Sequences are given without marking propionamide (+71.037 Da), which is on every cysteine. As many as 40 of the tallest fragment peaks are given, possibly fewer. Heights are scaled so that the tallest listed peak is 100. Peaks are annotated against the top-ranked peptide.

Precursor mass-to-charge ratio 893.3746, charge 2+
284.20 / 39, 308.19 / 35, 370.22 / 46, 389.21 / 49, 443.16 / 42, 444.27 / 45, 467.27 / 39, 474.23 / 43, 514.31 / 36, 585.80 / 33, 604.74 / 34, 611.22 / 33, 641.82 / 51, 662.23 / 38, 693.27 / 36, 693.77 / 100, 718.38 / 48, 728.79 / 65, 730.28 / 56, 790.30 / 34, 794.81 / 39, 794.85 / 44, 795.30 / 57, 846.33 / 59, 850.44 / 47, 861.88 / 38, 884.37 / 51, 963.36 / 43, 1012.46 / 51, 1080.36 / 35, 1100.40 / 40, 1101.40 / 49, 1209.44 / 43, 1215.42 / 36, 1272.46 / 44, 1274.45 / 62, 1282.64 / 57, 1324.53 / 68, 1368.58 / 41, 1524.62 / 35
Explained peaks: 514.31 is b5; 662.23 is y5; 693.27 is y12^2; 728.79 is y13^2; 790.30 is y7; 884.37 is precursor-18^2; 1100.40 is y9; 1101.40 is y9 iso1; 1215.42 is y10; 1272.46 is y11
Putative peptide: VVMALGDYM[Oxidation]GASCHAC
Estimated confidence: 90%
Modifications: oxidation on M9
Precursor mass error: -0.4 ppm
Protein match: Eukaryotic initiation factor 4A-I (EIF4A1, P60842)
Observed mass: 1784.735 Da
Residues whose order the peaks leave open: V1-M3, Y8-M9, G10-A11, S12-C16

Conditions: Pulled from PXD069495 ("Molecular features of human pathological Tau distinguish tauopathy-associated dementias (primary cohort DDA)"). The specimen is from Homo sapiens. Experimental condition: material: cerebral cortex; clinical group: chronic traumatic encephalopathy; extract: sarkosyl-insoluble fraction. Digestion: trypsin. Acquisition instrument: timsTOF Pro.